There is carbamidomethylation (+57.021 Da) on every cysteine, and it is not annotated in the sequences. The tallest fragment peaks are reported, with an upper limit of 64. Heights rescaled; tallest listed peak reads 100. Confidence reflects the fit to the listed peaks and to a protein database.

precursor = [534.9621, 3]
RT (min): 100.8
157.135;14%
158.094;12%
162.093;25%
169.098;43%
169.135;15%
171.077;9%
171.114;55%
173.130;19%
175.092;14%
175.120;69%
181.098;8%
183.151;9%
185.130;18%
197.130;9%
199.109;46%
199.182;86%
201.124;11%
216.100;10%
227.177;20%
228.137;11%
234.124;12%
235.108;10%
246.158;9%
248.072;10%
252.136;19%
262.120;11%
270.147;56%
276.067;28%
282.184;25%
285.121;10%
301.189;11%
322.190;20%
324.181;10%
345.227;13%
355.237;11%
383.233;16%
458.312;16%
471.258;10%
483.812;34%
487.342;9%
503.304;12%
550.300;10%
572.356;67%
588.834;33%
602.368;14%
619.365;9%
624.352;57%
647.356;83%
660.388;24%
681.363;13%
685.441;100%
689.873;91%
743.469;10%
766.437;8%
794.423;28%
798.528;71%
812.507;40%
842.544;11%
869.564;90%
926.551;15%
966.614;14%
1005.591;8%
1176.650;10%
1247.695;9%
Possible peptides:
* SGASINFNPLDALKR - highly likely, 90%
Calculated mass: 1601.8526 Da | Measured neutral mass: 1601.864 Da | Residues whose order the peaks leave open: S1-A3, S4-F7, P9-L10, A12-K14
Fragment assignments:
157.135;14% = unassigned
158.094;12% = y1-NH3
162.093;25% = unassigned
169.098;43% = unassigned
169.135;15% = unassigned
171.077;9% = unassigned
171.114;55% = unassigned
173.130;19% = unassigned
175.092;14% = unassigned
175.120;69% = y1
181.098;8% = unassigned
183.151;9% = unassigned
185.130;18% = unassigned
197.130;9% = unassigned
199.109;46% = unassigned
199.182;86% = unassigned
201.124;11% = unassigned
216.100;10% = b3
227.177;20% = unassigned
228.137;11% = unassigned
234.124;12% = unassigned
235.108;10% = unassigned
246.158;9% = unassigned
248.072;10% = unassigned
252.136;19% = unassigned
262.120;11% = unassigned
270.147;56% = unassigned
276.067;28% = unassigned
282.184;25% = unassigned
285.121;10% = b4-H2O
301.189;11% = unassigned
322.190;20% = unassigned
324.181;10% = unassigned
345.227;13% = unassigned
355.237;11% = unassigned
383.233;16% = unassigned
458.312;16% = unassigned
471.258;10% = unassigned
483.812;34% = unassigned
487.342;9% = y4
503.304;12% = unassigned
550.300;10% = unassigned
572.356;67% = unassigned
588.834;33% = unassigned
602.368;14% = y5
619.365;9% = unassigned
624.352;57% = unassigned
647.356;83% = unassigned
660.388;24% = unassigned
681.363;13% = unassigned
685.441;100% = unassigned
689.873;91% = unassigned
743.469;10% = unassigned
766.437;8% = unassigned
794.423;28% = unassigned
798.528;71% = unassigned
812.507;40% = y7
842.544;11% = unassigned
869.564;90% = unassigned
926.551;15% = y8
966.614;14% = unassigned
1005.591;8% = unassigned
1176.650;10% = unassigned
1247.695;9% = unassigned
Looks chimeric with: TPALLNLVAR/2 at m/z 534.34, with b2 = 199.109; y2 = 246.158; b3 = 270.147; y3 = 345.227; b4 = 383.233; y4 = 458.312; y5 = 572.356; y6 = 685.441; y7 = 798.528; y8 = 869.564; y9 = 966.614

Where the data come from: Source organism: Bombyx mori. Enzyme: trypsin. Tandem mass spectra were obtained on Orbitrap Exploris 480 by means of HCD fragmentation.